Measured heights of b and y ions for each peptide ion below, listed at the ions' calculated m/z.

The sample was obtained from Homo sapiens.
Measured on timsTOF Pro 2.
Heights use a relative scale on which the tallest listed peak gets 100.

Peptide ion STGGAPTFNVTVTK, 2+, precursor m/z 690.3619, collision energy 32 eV
mass=303.13;height=18 b4
mass=347.23;height=11 y3
mass=374.17;height=41 b5
mass=448.28;height=10 y4
mass=471.22;height=18 b6
mass=547.34;height=14 y5
mass=572.27;height=9 b7
mass=661.39;height=10 y6
mass=719.34;height=9 b8
mass=808.46;height=13 y7
mass=833.38;height=8 b9
mass=909.50;height=12 y8
mass=932.45;height=13 b10
mass=1006.56;height=100 y9
mass=1033.49;height=7 b11
mass=1077.59;height=14 y10
mass=1132.56;height=9 b12
mass=1134.62;height=7 y11
mass=1191.64;height=12 y12

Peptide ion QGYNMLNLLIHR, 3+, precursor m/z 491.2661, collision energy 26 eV
mass=425.26;height=75 y3
mass=463.19;height=72 b4
mass=538.35;height=66 y4
mass=594.23;height=50 b5
mass=651.43;height=46 y5
mass=672.37;height=48 y11^2
mass=765.47;height=78 y6
mass=878.56;height=100 y7
mass=1009.60;height=62 y8

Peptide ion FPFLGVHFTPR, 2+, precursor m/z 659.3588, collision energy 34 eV
mass=272.17;height=73 y2
mass=392.20;height=46 b3
mass=505.28;height=56 b4
mass=520.29;height=56 y4
mass=562.30;height=86 b5
mass=657.35;height=92 y5
mass=661.37;height=89 b6
mass=756.42;height=69 y6
mass=798.43;height=47 b7
mass=813.44;height=62 y7
mass=926.52;height=57 y8
mass=1046.55;height=56 b9
mass=1073.59;height=100 y9
mass=1170.64;height=66 y10

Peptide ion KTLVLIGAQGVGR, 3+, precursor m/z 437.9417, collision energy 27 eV
mass=331.21;height=66 y3
mass=388.23;height=84 y4
mass=442.30;height=88 b4
mass=516.29;height=59 y5
mass=555.39;height=100 b5
mass=644.35;height=34 y7
mass=725.49;height=51 b7
mass=870.52;height=34 y9

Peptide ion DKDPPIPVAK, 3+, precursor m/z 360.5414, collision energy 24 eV
mass=317.22;height=57 y3
mass=359.16;height=69 b3
mass=361.23;height=83 y7^2
mass=414.27;height=100 y4
mass=456.21;height=62 b4
mass=527.36;height=61 y5
mass=553.26;height=23 b5

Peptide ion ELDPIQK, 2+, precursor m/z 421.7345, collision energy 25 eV
mass=275.17;height=46 y2
mass=388.26;height=37 y3
mass=485.31;height=100 y4
mass=600.34;height=32 y5
mass=713.42;height=26 y6